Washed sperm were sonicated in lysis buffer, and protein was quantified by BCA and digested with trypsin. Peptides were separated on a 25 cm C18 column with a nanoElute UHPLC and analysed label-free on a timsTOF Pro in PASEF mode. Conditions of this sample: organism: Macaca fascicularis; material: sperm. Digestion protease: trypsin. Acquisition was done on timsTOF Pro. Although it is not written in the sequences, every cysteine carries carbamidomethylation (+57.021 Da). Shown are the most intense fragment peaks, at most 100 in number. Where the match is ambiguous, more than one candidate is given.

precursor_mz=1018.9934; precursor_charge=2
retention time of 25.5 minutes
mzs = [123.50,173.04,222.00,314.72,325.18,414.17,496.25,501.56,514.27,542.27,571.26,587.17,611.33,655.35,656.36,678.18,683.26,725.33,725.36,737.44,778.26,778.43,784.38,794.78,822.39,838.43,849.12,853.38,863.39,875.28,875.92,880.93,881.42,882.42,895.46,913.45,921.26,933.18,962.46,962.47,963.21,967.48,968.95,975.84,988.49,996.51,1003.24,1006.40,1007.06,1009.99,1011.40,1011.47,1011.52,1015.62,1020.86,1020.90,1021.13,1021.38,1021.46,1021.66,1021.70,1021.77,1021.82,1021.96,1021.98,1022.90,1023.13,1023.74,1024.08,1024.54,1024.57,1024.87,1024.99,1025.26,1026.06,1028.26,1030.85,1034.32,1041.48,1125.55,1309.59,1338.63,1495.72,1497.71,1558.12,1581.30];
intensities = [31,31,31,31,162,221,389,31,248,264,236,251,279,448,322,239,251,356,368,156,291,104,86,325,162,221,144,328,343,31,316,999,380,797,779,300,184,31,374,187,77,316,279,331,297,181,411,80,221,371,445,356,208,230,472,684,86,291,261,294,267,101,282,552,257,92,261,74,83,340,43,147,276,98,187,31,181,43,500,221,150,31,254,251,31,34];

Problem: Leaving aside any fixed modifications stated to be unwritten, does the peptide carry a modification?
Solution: None to report.

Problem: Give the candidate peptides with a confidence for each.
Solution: LYHQLEQETGIQTGYTR (almost certain)

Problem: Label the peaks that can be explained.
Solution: [(880.93, "y(15)^2+"), (895.46, "y(8)"), (1041.48, "b(8)"), (655.35, "b(5)"), (496.25, "y(4)"), (881.42, "b(15)^2+"), (1009.99, "precursor-H2O^2+"), (725.36, "y(6)"), (542.27, "b(4)"), (1495.72, "y(13)"), (838.43, "y(7)"), (1125.55, "y(10)"), (962.47, "y(16)^2+"), (996.51, "y(9)"), (784.38, "b(6)")]